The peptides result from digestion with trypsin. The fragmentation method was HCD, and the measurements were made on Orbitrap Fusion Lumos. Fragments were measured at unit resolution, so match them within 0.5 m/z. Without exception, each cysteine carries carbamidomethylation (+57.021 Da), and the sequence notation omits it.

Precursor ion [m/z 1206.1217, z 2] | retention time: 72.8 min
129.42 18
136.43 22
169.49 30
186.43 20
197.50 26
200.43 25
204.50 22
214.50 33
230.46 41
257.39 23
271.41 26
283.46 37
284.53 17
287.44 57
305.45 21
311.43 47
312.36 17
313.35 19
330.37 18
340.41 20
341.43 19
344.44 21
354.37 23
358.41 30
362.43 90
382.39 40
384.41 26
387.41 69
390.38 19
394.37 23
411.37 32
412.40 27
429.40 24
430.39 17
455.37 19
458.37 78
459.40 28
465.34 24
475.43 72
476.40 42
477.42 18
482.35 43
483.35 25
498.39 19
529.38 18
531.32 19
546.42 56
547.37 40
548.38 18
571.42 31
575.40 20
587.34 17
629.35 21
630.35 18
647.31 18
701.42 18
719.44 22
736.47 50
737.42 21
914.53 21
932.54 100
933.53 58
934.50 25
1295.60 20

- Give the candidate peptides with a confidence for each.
    TQGAAAFEGAVIAYEPVW[+3.9949]AIGTGK | 0.90

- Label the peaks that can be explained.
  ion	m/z
y9	932.54
y4	362.43
y5	475.43
y9 iso1	933.53
b3	287.44
y6	546.42
y7	736.47
b6-18	482.35
b2	230.46
b5-18	411.37
b4	358.41
b5	429.40
y2	204.50
y7-17	719.44
imm Y	136.43
y3	305.45
y7 iso1	737.42
y4-18	344.44
b7-18	629.35
y2-18	186.43
y12	1295.60
b4-18	340.41
y6-17	529.38
b7	647.31
a4	330.37